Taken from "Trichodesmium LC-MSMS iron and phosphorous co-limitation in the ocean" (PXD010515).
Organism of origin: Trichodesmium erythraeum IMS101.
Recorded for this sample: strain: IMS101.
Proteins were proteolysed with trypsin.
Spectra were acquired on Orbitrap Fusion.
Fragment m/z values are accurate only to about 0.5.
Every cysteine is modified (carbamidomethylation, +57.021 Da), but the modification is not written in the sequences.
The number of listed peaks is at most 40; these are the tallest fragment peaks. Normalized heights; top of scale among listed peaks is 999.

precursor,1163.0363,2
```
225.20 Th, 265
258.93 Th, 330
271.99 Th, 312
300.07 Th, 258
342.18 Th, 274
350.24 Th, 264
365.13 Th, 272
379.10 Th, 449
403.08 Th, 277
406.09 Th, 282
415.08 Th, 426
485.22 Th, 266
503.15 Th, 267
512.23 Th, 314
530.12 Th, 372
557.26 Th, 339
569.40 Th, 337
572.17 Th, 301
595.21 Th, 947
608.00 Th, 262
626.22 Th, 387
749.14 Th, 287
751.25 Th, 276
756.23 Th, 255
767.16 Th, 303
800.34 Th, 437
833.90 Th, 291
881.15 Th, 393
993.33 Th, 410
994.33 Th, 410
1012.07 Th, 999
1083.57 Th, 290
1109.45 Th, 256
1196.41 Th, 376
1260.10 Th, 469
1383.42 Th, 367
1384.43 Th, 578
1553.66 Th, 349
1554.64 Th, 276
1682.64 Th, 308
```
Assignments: y3 379.10, y6 751.25, y8 993.33, y12 1383.42, y13++ 749.14, y14 1553.66, y15 1682.64, b5 530.12, b6-NH3 626.22, y14 13C 1554.64
Match: SAANWIEGLSTSDLEENEGFR
Probability: 0.90
Modified residues: none; Formula: C99H149N27O38; Precursor mass error: +1.0 ppm; Explained intensity: 24%; Bonds covered: 8 of 20; Organism: Trichodesmium erythraeum; Observed mass: 2324.058 Da; Peptide ends: one end was not made by the enzyme